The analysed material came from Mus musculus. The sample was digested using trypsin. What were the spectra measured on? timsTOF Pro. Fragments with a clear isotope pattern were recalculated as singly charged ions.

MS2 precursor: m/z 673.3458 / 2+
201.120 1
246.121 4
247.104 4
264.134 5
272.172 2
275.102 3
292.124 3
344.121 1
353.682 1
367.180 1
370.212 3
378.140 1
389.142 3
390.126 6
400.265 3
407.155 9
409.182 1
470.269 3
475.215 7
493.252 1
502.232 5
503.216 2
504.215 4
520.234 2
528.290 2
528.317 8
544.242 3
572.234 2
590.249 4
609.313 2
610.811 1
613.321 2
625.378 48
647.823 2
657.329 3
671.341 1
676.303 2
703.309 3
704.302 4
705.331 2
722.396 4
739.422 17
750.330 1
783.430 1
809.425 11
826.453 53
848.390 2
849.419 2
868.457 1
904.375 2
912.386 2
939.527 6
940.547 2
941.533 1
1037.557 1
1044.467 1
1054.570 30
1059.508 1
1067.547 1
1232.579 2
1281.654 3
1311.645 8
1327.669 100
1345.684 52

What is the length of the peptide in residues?
11 residues in total.

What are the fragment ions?
272.17 = y2 +PR | 400.27 = y3 +K | 528.32 = y4 +Q | 625.38 = y5 +P | 739.42 = y6 +N | 370.21 = y6^2+ | 826.45 = y7 +S | 939.53 = y8 +I | 470.27 = y8^2+ | 1054.57 = y9 +D | 609.31 = y10^2+ +Y | 292.12 = b2 +QY | 407.16 = b3 +D | 520.23 = b4 +I | 722.40 = y6-NH3 | 809.43 = y7-NH3 | 1037.56 = y9-NH3 | 275.10 = b2-NH3 | 389.14 = b3-H2O | 390.13 = b3-NH3 | 502.23 = b4-H2O | 503.22 = b4-NH3 | 590.25 = b5-NH3 | 703.31 = b6-H2O | 704.30 = b6-NH3 | 264.13 = a2 | 1345.68 = precursor

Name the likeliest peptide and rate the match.
QYDISNPQKPR, probability 0.99

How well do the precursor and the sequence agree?
Error in ppm: -1.2 (calculated m/z 673.3466).

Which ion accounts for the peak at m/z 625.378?
That's y5 at m/z 625.378, in other words the last 5 residues (PQKPR), charge 1+.